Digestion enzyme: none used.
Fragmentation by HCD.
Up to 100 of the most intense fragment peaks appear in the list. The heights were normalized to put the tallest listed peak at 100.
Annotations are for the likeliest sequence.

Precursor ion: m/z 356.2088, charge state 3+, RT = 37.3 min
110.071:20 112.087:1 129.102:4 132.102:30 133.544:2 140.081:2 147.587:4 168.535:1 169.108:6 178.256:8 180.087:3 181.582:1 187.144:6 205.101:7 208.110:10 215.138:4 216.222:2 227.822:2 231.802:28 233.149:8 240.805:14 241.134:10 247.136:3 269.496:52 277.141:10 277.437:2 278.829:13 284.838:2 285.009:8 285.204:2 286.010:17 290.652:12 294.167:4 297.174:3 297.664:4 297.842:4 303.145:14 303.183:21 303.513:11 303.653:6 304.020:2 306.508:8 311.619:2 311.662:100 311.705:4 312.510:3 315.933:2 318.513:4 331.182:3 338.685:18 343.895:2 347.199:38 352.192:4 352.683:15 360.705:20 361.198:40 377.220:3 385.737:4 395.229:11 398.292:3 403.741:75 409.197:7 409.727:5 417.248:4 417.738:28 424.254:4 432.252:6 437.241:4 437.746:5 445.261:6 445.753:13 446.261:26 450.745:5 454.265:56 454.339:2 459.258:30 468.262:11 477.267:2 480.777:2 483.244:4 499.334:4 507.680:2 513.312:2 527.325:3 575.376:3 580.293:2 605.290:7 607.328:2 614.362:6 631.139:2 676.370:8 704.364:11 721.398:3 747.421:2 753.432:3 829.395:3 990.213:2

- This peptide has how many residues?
  The peptide has 9 residues.

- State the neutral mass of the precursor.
  That works out to 1065.605 Da: (m/z − 1.00728) × 3.

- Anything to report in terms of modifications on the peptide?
  No modifications to list.

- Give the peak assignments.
  132.102 y1 +L, 233.149 y2 +T, 294.167 b2 +HR, 147.587 b2^2+, 409.197 b3 +D, 205.101 b3^2+, 311.662 b5^2+ +GR, 361.198 b6^2+ +V, 417.738 b7^2+ +I, 468.262 b8^2+ +T, 215.138 y2-H2O, 277.141 b2-NH3, 605.290 b5-NH3, 303.145 b5-NH3^2+, 704.364 b6-NH3, 352.192 b6-H2O^2+, 352.683 b6-NH3^2+, 459.258 b8-H2O^2+, 110.071 immonium H, 112.087 immonium R-NH3

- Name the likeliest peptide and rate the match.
  HRDGRVITL, 99%

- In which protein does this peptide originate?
  Mediator of RNA polymerase II transcription subunit 17 (MED17, Q9NVC6), residues 506 to 514.

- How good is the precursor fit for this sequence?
  Error +0.2 ppm vs. calculated m/z 356.2087.

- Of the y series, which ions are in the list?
  y1 and y2.

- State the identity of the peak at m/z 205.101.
  Peak m/z 205.101 -> b3^2+: the first 3 residues (HRD), charge 2+.